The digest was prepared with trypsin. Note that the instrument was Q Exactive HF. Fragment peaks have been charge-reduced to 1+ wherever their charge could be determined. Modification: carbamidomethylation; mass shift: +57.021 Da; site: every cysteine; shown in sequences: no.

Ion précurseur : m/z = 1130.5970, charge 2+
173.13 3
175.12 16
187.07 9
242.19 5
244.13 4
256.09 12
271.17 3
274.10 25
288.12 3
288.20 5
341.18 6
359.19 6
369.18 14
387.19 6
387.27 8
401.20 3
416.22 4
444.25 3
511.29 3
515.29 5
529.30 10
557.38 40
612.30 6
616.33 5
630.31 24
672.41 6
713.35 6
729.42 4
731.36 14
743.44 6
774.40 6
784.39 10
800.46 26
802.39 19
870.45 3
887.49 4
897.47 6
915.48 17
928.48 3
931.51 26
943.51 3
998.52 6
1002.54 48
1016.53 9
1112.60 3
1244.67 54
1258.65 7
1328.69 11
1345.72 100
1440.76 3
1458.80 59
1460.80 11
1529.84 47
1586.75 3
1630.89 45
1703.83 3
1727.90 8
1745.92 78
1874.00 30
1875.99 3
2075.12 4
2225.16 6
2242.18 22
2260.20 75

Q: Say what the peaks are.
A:
mz,ion
175.12,y1
288.20,y2
387.27,y3
557.38,y5
672.41,y6
743.44,y7
800.46,y8
931.51,y9
1002.54,y10
1244.67,y12
1345.72,y13
1458.80,y14
1529.84,y15
1630.89,y16
1745.92,y17
1874.00,y18
187.07,b2
274.10,b3
387.19,b4
515.29,b5
630.31,b6
731.36,b7
802.39,b8
915.48,b9
1016.53,b10
1258.65,b12
1703.83,b17
271.17,y2-17
1328.69,y13-17
1727.90,y17-18
256.09,b3-18
369.18,b4-18
612.30,b6-18
713.35,b7-18
784.39,b8-18
897.47,b9-18
998.52,b10-18
359.19,a4
774.40,a8
887.49,a9
2260.20,parent
242.19,int(LK)
244.13,int(KD)
288.12,int(DTA)
401.20,int(DTAL)
416.22,int(KDTA)
444.25,int(SLKD)

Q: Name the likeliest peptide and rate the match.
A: GESLKDTALTLEAMGADAVVIR (99%)

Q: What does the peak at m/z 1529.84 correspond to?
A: The ion y15 accounts for m/z 1529.84: the last 15 residues (ALTLEAMGADAVVIR), charge 1+.

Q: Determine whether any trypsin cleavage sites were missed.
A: After K5; 1 in total.